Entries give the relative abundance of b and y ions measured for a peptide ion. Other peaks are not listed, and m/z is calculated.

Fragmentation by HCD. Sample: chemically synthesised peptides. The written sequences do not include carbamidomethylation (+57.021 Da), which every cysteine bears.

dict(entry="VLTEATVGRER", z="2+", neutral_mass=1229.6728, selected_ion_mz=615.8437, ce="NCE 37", peak_list=[
    (175.119, 39, "y1"),
    (213.160, 45, "b2"),
    (304.162, 7, "y2"),
    (308.680, 3, "y5++"),
    (314.207, 11, "b3"),
    (359.204, 2, "y6++"),
    (394.722, 47, "y7++"),
    (443.250, 2, "b4"),
    (459.244, 10, "y8++"),
    (460.263, 3, "y3"),
    (509.767, 60, "y9++"),
    (517.284, 11, "y4"),
    (566.309, 49, "y10++"),
    (616.353, 100, "y5"),
    (717.400, 16, "y6"),
    (771.425, 29, "b8"),
    (788.437, 18, "y7"),
    (917.480, 13, "y8"),
    (927.526, 3, "b9"),
    (1018.528, 32, "y9"),
    (1056.568, 10, "b10")
])

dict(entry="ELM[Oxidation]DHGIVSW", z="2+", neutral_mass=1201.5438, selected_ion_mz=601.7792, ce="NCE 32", peak_list=[
    (205.097, 79, "y1"),
    (243.134, 2, "b2"),
    (292.129, 100, "y2"),
    (391.198, 2, "y3"),
    (406.684, 2, "b7++"),
    (642.255, 7, "b5"),
    (698.362, 1, "y6"),
    (699.277, 24, "b6"),
    (812.361, 49, "b7"),
    (911.429, 39, "b8"),
    (960.424, 4, "y8"),
    (998.461, 11, "b9")
])

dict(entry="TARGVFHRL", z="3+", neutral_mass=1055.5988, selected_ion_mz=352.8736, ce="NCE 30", peak_list=[
    (173.092, 3, "b2"),
    (213.135, 34, "y3++"),
    (286.669, 17, "y4++"),
    (288.203, 26, "y2"),
    (329.193, 5, "b3"),
    (364.714, 2, "y6++"),
    (386.215, 22, "b4"),
    (425.262, 100, "y3"),
    (442.764, 9, "y7++"),
    (478.283, 68, "y8++"),
    (485.283, 46, "b5"),
    (572.330, 44, "y4"),
    (632.352, 7, "b6"),
    (671.399, 2, "y5"),
    (728.420, 6, "y6")
])

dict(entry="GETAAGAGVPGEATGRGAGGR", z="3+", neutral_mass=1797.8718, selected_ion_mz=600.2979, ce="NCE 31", peak_list=[
    (175.119, 3, "y1"),
    (187.071, 11, "b2"),
    (288.119, 9, "b3"),
    (359.156, 4, "b4"),
    (401.718, 2, "y9++"),
    (417.220, 2, "y5"),
    (430.193, 3, "b5"),
    (487.215, 1, "b6"),
    (543.276, 45, "y12++"),
    (558.252, 2, "b7"),
    (592.810, 8, "y13++"),
    (621.321, 48, "y14++"),
    (656.839, 22, "y15++"),
    (685.350, 100, "y16++"),
    (714.342, 3, "b9"),
    (720.869, 63, "y17++"),
    (756.387, 18, "y18++"),
    (806.911, 7, "y19++"),
    (1085.545, 2, "y12")
])